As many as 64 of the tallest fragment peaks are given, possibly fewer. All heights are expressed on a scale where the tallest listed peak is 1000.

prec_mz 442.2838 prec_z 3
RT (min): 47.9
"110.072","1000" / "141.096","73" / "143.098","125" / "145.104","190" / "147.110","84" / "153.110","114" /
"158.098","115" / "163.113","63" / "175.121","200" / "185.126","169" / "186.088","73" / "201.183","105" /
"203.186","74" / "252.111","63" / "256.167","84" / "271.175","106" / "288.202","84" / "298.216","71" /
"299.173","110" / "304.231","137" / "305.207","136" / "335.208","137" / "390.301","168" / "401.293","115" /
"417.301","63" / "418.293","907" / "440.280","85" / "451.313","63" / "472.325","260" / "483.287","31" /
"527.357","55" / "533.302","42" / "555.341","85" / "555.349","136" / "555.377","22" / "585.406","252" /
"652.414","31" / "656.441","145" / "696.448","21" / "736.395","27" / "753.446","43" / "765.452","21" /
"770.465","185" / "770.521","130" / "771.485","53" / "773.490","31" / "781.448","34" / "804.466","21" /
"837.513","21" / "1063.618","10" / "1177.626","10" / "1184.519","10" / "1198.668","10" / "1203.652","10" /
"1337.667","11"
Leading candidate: [iTRAQ8plex]-LHNALALIR
P(correct): 0.99
Alternatives: n/a
Precursor error: +0.2 ppm
Explained intensity: 62%
Bonds covered: 8 of 8
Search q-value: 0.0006
Protein match: Peroxisomal bifunctional enzyme (EHHADH, Q08426)
Residues: 7-15
Taxon: Homo sapiens
Order not fixed by the main ion series: none
Fragment matches:
110.072  Imm-H
175.121  y1
185.126  int AL
186.088  int NA
256.167  int ALA
271.175  y2-NH3
288.202  y2
299.173  int NAL
335.208  b3++
390.301  a1
401.293  y3
418.293  b1
472.325  y4
527.357  a2
555.349  b2
585.406  y5
656.441  y6

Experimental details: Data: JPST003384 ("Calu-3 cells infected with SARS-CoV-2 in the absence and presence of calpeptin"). Biological source: Homo sapiens. Sample conditions: strain: Calu-3; material: cells. The proteins had been digested by trypsin. What were the spectra measured on? TripleTOF 5600.